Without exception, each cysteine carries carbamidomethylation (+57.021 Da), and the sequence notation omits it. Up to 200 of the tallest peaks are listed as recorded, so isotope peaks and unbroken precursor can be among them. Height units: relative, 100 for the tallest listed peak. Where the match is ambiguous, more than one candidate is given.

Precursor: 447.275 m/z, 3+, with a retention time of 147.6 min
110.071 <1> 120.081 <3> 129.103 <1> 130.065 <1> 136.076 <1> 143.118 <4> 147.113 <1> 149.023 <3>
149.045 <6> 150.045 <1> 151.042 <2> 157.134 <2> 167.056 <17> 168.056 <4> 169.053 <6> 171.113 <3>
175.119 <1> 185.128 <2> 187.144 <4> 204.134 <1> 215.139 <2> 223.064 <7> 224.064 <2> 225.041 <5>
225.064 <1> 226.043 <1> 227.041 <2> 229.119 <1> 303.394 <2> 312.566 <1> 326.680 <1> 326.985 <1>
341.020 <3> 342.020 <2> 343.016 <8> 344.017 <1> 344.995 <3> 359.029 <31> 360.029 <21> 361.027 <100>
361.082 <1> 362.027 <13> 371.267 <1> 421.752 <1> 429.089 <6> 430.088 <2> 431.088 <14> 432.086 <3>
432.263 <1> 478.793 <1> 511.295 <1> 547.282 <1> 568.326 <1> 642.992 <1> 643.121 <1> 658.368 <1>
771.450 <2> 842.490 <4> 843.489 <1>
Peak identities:
147.113: y1
204.134: y2
511.295: y5
658.368: y6
771.450: y7
842.490: y8
421.752: y8 2+
171.113: b2
129.103: y1-H2O
143.118: a2
110.071: immonium H
120.081: immonium F
843.489: y8 iso1
Sequence: VALTIALFHVAGK, probability 90%
Molecular formula: C64H106N16O15
Theoretical neutral mass: 1338.8024 Da
Matched intensity: 8%
Bonds covered: 7 of 12
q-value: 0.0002
Organism: Homo sapiens

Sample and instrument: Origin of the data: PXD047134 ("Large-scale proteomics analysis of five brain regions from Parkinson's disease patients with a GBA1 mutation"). Organism: Homo sapiens. enzyme=trypsin. Fragmentation by HCD; spectra measured on Q Exactive HF.